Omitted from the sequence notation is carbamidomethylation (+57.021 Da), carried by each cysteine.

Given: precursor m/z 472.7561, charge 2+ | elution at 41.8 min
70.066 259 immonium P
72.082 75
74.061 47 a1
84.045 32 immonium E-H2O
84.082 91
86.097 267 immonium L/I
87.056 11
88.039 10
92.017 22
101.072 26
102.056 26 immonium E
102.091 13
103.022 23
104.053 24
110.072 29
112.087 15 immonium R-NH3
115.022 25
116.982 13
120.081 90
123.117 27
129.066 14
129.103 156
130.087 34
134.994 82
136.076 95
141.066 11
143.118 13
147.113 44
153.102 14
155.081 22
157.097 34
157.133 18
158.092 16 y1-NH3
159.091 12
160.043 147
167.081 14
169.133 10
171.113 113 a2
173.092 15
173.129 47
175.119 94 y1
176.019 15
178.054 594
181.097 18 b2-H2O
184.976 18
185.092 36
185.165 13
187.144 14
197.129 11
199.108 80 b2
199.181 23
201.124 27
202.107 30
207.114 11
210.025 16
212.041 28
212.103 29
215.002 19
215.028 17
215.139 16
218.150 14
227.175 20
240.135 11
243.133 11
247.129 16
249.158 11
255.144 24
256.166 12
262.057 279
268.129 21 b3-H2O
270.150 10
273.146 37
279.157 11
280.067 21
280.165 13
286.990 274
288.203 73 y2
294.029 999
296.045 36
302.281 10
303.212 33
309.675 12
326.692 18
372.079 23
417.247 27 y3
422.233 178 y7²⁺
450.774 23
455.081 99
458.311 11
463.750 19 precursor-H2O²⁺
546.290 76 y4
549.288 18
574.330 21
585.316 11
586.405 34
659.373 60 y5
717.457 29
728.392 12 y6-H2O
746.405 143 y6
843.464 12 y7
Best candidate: TPSLEEIR [near certain, 99%]
Modified residues: none; Share of listed intensity explained: 27%; Bond coverage: 7 of 7; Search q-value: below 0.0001; Taxon: Ectocarpus siliculosus; Observed mass: 943.498 Da; Residues the ladder does not order: none

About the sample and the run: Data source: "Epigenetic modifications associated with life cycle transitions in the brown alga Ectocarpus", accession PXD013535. Species of origin: Ectocarpus siliculosus. Recorded for this sample: strain: Ec32; material: histones from isolated nuclei; extract: acid-extracted histones, SDS-PAGE gel band, protease digest. Proteins were cut into peptides with trypsin. Instrument: Q Exactive HF-X, HCD.